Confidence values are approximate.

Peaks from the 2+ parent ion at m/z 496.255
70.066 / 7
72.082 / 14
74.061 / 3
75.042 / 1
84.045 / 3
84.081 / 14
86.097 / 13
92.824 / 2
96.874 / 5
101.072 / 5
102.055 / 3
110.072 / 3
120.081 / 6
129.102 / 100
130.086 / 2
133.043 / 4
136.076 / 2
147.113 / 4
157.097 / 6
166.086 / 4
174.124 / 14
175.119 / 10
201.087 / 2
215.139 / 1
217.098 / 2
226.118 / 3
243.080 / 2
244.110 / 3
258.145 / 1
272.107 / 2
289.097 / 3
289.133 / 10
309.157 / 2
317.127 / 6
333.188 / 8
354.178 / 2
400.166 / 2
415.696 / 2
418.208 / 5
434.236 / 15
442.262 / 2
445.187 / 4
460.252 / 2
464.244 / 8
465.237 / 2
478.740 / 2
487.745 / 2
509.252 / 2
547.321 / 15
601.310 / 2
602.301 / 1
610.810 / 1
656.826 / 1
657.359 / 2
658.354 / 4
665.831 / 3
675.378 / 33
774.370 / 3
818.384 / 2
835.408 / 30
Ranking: {"[Carbamidomethyl]-VC[Carbamidomethyl]QLTGTR": "85%"}
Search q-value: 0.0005; Neutral mass: 990.495 Da; Order taken from the database: G6-T7
What each peak is: y1 = 175.119 | y3 = 333.188 | y4 = 434.236 | y5 = 547.321 | y6 = 675.378 | y7 = 835.408 | y7²⁺ = 418.208 | b1 = 157.097 | b2 = 317.127 | b3 = 445.187 | y6-NH3 = 658.354 | y7-NH3 = 818.384 | a1 = 129.102 | a2 = 289.133 | precursor-NH3²⁺ = 487.745 | int. LT = 215.139 | int. C[Carbamidomethyl]Q = 289.097 | immonium V = 72.082 | immonium T = 74.061 | immonium Q-NH3 = 84.045 | immonium L/I = 86.097 | immonium Q = 101.072 | immonium C(cam) = 133.043

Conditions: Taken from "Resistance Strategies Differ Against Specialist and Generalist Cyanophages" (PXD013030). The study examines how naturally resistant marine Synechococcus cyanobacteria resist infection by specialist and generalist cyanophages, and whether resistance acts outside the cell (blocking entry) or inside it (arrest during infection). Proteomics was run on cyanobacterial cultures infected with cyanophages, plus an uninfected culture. Sample conditions: organism: Synechococcus; treatment: cyanophage infection. The digest was prepared with trypsin. Peptides were fragmented with HCD and the spectra were recorded on Q Exactive.